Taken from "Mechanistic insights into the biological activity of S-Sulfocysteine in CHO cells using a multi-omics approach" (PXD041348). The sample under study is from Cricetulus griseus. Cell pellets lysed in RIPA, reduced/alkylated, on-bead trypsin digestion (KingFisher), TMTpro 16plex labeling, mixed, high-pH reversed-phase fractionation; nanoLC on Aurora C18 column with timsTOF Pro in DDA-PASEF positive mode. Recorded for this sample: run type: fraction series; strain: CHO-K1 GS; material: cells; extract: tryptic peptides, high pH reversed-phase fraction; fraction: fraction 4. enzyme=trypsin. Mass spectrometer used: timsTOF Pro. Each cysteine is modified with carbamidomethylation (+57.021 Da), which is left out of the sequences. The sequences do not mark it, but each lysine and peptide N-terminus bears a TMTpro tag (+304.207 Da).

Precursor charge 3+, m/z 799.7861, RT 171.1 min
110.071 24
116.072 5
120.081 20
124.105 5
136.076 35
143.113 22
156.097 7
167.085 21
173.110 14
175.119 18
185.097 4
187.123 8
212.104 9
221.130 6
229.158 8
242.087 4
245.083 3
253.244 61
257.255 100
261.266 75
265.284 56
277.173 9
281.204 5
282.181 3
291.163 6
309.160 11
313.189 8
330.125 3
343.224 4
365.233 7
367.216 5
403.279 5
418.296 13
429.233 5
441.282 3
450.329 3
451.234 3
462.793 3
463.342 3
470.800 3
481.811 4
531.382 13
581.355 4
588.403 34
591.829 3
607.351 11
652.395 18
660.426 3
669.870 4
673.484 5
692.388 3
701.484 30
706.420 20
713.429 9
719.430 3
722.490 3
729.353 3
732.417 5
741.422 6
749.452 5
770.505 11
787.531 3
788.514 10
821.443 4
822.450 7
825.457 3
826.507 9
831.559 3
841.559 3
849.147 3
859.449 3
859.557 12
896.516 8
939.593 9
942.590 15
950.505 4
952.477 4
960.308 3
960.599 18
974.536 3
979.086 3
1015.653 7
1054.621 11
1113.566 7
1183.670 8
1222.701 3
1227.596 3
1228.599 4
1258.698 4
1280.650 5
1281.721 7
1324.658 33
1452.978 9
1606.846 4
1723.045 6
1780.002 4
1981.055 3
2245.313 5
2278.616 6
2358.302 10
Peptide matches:
#1 LIGLSATLPNYEDVATFLR [confident]
Error: +3.7 ppm
Share of listed intensity explained: 30%
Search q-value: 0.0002
Measured neutral mass: 2396.336 Da
What each peak is:
  120.081 F immonium
  136.076 Y immonium
  175.119 y1
  418.296 b1
  531.382 b2
  588.403 b3
  607.351 y5
  701.484 b4
  706.420 y6
  770.505 b5-H2O
  788.514 b5
  821.443 y7
  831.559 a6
  841.559 b6-H2O
  859.557 b6
  942.590 b7-H2O
  950.505 y8
  960.599 b7
  1113.566 y9
  1227.596 y10
  1228.599 y10+i
  1324.658 y11